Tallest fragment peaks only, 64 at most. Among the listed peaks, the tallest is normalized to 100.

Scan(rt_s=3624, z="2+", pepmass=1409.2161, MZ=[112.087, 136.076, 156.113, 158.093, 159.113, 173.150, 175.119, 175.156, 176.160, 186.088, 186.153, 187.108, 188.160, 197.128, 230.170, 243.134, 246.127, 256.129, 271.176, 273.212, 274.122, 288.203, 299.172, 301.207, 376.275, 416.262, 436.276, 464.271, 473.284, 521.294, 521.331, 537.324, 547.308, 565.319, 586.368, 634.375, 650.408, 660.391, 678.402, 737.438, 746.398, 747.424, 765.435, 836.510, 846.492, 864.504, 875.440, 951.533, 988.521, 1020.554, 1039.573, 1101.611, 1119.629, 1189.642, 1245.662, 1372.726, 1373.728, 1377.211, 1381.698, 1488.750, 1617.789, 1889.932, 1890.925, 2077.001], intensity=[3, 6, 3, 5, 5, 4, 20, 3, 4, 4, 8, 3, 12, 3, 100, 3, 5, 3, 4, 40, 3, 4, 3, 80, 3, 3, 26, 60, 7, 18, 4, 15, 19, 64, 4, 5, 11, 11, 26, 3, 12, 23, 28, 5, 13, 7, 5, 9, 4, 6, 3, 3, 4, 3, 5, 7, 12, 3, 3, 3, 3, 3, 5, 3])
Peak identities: 175.119 = y1 | 288.203 = y2 | 416.262 = y3 | 473.284 = y4 | 586.368 = y5 | 746.398 = y6 | 875.440 = y7 | 988.521 = y8 | 1101.611 = y9 | 301.207 = b1 | 464.271 = b2 | 565.319 = b3 | 678.402 = b4 | 765.435 = b5 | 864.504 = b6 | 951.533 = b7 | 1381.698 = b11 | 158.093 = y1-NH3 | 271.176 = y2-NH3 | 1372.726 = y12-CH4SO | 1889.932 = y17-CH4SO | 547.308 = b3-H2O | 660.391 = b4-H2O | 747.424 = b5-H2O | 846.492 = b6-H2O | 1020.554 = b8-H2O | 1119.629 = b9-H2O | 273.212 = a1 | 436.276 = a2 | 537.324 = a3 | 650.408 = a4 | 737.438 = a5 | 836.510 = a6 | 1377.211 = prec-CH4SO 2+ | 159.113 = int. SV-CO | 186.088 = int. GQ | 187.108 = int. SV | 243.134 = int. LE | 246.127 = int. C(cam)L-CO | 274.122 = int. C(cam)L | 299.172 = int. LGQ | 112.087 = R-NH3 immonium | 136.076 = Y immonium | 230.170 = intact tag | 1373.728 = y12-CH4SO 13C | 1890.925 = y17-CH4SO 13C
ID: (tmt)-AYTISVSSVEDTM(ox)SLLEC(cam)LGQIR [99%]
Modifications: a TMT 6/10/11-plex tag on the N-terminus, oxidation on M13 and carbamidomethylation on C18; Precursor error: +1.3 ppm; Share of listed intensity explained: 89%; Bond coverage: 17 of 22; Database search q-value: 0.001; Protein: Ryanodine receptor 1 (Ryr1, E9PZQ0); Position in protein: 2142-2164; Taxon: Mus musculus; Measured neutral mass: 2816.418 Da; Order not shown by the fragments: S8-D11, T12-S14

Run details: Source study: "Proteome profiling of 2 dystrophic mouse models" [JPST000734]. The sample was sourced from Mus musculus. Conditions of this sample: strain: C57BL/6 background; material: tibialis anterior muscle; health: mixed: healthy and Duchenne muscular dystrophy models; time: 16 weeks of age; multiplexed genotypes: wild type, mdx, mdx52 (3 mice each); fraction: IEF fraction 26. Protein cleavage by trypsin. Fragmentation: HCD; instrument: Q Exactive.